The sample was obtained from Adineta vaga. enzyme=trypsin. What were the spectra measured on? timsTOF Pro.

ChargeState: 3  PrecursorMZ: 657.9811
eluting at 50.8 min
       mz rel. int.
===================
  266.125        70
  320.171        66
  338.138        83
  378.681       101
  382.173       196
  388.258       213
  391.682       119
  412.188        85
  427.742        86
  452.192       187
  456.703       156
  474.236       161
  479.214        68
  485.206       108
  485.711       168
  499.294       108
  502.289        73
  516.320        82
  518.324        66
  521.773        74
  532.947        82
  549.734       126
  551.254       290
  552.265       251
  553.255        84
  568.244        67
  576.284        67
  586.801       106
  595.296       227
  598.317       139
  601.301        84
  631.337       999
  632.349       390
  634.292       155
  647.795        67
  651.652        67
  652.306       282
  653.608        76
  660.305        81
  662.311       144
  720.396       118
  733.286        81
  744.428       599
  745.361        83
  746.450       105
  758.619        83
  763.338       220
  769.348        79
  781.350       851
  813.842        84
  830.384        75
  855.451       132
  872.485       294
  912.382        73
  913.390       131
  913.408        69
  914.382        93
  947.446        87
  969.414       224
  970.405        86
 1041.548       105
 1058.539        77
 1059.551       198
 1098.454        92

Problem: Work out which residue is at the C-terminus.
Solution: K (lysine).

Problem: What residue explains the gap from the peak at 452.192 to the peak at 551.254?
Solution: The distance between the peaks is 99.062, which fits the residue mass of valine (V), 99.068.

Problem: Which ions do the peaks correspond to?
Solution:
y3	388.258
y4	516.320
y5	631.337
y6	744.428
y7	872.485
y9	1058.539
b2	266.125
b4	452.192
b5	551.254
b8	914.382
b16++	913.408
y4-NH3	499.294
y7-NH3	855.451
y7-H2O++	427.742
prec-NH3+++	652.306

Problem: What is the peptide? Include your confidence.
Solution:
1. HQDAVSEM[Oxidation]GEQIDQLQK - 90%

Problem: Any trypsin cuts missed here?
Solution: No site was missed.

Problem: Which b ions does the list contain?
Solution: b2, b4, b5, b8 and b16.